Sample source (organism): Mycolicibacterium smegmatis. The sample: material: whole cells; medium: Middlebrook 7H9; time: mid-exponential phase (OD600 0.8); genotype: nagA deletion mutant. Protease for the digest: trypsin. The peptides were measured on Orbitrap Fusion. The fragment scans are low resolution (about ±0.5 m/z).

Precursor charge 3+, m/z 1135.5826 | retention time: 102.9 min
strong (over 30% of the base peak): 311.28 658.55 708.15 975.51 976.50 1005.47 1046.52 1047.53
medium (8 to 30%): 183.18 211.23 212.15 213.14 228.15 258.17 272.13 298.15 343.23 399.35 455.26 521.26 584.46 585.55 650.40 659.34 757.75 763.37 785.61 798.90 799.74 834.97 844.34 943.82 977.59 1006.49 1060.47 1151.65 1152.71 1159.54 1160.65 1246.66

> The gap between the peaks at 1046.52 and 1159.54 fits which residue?
Observed difference: 113.02. Matching residue: leucine or isoleucine (L/I). Residue mass: 113.08.

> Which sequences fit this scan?
TRPSTANGGYPNVVVTAVTATTSIAPDIESTWK
Reliability: high

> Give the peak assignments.
* 258.17 = b2
* 272.13 = b5²⁺
* 521.26 = y4
* 650.40 = y5
* 658.55 = b13²⁺
* 708.15 = b14²⁺
* 763.37 = y6
* 798.90 = b16-H2O²⁺
* 943.82 = b19²⁺
* 975.51 = y8
* 976.50 = y8+i
* 1005.47 = b10
* 1006.49 = b10+i
* 1046.52 = y9
* 1159.54 = y10
* 1246.66 = y11

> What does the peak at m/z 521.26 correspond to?
The peak at m/z 521.26 is assigned to y4, which represents the last 4 residues (STWK), charge 1+.

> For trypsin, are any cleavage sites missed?
None present.

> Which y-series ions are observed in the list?
y4, y5, y6, y8, y9, y10 and y11.